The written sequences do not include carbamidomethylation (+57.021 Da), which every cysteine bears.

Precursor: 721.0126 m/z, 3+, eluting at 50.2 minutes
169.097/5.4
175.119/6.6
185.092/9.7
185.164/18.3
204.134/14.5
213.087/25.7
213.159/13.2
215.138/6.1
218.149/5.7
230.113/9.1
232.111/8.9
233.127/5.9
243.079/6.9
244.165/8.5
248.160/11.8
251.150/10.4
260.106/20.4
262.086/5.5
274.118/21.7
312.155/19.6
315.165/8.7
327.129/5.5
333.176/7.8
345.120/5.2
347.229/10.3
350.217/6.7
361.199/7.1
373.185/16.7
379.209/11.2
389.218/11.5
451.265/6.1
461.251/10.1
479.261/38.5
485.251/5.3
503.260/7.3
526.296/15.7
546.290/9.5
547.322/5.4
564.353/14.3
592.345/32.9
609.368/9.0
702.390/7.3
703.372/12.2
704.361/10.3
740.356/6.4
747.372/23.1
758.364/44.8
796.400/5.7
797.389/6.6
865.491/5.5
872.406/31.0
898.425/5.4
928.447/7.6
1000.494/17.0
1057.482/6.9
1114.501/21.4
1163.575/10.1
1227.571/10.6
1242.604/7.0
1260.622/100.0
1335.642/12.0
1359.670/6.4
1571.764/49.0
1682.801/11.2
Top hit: VCTTQPDVPYKNPDNVEGK
How sure: 99%
Modifications: only the fixed ones | Molecular formula: C92H145N25O33S | Calculated mass: 2160.0157 Da | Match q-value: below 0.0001 | Protein match: Fibronectin type-III domain-containing protein (g.41740, A0A1B6FFG0) | Protein positions: 24-42 | Neutral mass: 2160.016 Da | Stretches of unproven order: V1-C2, T3-Q5, P6-D7, P13-D14, N15-V16, G18-K19
What each peak is:
204.134,y2
333.176,y3
546.290,y5
758.364,y7
872.406,y8
1000.494,y9
1163.575,y10
1260.622,y11
1359.670,y12
1571.764,y14
260.106,b2
315.165,y3-H2O
740.356,y7-H2O
1242.604,y11-H2O
1682.801,y15-NH3
232.111,a2
312.155,internal PDV
327.129,internal NPD
389.218,internal PYK
503.260,internal PYKN

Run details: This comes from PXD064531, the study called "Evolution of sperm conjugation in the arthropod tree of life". Conditions of this sample: organism: Cuerna striata; material: spermatostyles (pooled from several males); extract: SDS-PAGE gel slice, in-gel tryptic digest; fraction: gel slice 2. Digest: trypsin. Mass spectrometer: Orbitrap Fusion Lumos.